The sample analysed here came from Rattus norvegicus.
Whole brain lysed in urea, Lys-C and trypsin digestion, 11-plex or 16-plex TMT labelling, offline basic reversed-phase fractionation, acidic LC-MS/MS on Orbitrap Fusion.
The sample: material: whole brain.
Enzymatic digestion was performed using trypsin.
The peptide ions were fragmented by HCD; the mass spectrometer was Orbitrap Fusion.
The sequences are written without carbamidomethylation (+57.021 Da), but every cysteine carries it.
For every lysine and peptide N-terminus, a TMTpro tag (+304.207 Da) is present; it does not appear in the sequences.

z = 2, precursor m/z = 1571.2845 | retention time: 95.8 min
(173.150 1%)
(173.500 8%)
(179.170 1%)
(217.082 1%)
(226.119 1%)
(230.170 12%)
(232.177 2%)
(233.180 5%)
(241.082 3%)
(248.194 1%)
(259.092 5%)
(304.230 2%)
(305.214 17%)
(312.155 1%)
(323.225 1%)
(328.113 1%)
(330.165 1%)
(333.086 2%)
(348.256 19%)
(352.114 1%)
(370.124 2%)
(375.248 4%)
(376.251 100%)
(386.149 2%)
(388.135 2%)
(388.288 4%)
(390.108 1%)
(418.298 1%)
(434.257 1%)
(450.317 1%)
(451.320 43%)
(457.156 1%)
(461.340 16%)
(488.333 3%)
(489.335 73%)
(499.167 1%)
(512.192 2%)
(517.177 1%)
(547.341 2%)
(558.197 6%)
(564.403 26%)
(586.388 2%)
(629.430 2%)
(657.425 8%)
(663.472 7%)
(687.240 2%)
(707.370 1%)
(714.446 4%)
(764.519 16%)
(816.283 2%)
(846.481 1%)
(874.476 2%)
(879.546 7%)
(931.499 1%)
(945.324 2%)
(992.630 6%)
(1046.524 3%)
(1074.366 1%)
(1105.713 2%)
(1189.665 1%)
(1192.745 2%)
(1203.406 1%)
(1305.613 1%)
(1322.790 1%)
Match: AIPAGCGDEEEEEEESILDTVLK [high, 99%]
Precursor mass error: -0.7 ppm; Intensity explained: 85%; Backbone bonds with an ion: 16 of 22; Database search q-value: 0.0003; From protein: Complexin-2 (Cplx2, P84087); Taxon: Rattus norvegicus; Neutral mass: 3140.554 Da; Residues the ladder does not order: none
Fragment assignments: b(1)+ 376.251, b(2)+ 489.335, y(1)+ 451.320, y(2)+ 564.403, a(1)+ 348.256, cleaved tag 305.214, y(4)+ 764.519, a(2)+ 461.340, b(4)+ 657.425, y(5)+ 879.546, y(3)+ 663.472, y(6)+ 992.630, internal PAGCGD 558.197, internal EE 259.092, b(5)+ 714.446, internal EE-H2O 241.082, b(8)+ 1046.524, y(8)+ 1192.745, internal EEE 388.135, internal EEE-H2O 370.124, internal PAGC 386.149, a(4)+ 629.430, b(6)+ 874.476, y(7)+ 1105.713, internal CGD 333.086, b(3)+ 586.388, internal PAG 226.119, internal EEEE 517.177, internal ESI 330.165, a(6)+ 846.481, internal ESI-H2O 312.155, internal GCGD 390.108, b(7)+ 931.499, internal ES 217.082